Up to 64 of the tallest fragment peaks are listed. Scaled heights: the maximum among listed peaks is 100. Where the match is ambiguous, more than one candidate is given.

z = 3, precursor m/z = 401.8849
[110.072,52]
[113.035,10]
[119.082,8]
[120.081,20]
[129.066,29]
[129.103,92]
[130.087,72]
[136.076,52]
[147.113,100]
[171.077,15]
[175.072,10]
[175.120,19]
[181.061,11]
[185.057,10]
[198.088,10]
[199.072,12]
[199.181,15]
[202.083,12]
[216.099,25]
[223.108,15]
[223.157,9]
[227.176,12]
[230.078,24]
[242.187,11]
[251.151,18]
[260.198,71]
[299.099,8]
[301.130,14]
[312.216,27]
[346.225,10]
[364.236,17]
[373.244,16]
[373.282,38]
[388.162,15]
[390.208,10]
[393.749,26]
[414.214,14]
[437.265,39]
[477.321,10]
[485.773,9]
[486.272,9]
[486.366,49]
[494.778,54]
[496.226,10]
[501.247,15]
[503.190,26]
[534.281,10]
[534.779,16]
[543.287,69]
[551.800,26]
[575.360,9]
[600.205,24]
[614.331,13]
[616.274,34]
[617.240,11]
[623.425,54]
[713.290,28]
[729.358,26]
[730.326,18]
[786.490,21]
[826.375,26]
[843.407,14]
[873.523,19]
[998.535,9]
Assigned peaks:
* 147.11 = y1
* 260.20 = y2
* 373.28 = y3
* 486.37 = y4
* 623.43 = y5
* 312.22 = y5 2+
* 786.49 = y6
* 393.75 = y6 2+
* 873.52 = y7
* 437.27 = y7 2+
* 494.78 = y8 2+
* 551.80 = y9 2+
* 216.10 = b2
* 129.10 = y1-H2O
* 130.09 = y1-NH3
* 242.19 = y2-H2O
* 485.77 = y8-H2O 2+
* 543.29 = y9-NH3 2+
* 198.09 = b2-H2O
* 199.07 = b2-NH3
* 199.18 = int II-CO
* 202.08 = int ND-CO
* 223.16 = int HI-CO
* 227.18 = int II
* 230.08 = int ND
* 251.15 = int HI
* 301.13 = int YH
* 364.24 = int HII
* 388.16 = int SYH
* 414.21 = int YHI
* 477.32 = int HIIL
* 501.25 = int SYHI
* 503.19 = int DSYH
* 110.07 = imm. H
* 136.08 = imm. Y
* 486.27 = y8-H2O 2+ isotope
Possible sequences:
#1 TNDSYHIILK: 99%
PTMs: none; Molecular formula: C54H86N14O17; Monoisotopic mass: 1202.6295 Da; Bond coverage: 9 of 9

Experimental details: The sample comes from Homo sapiens. These are HCD spectra.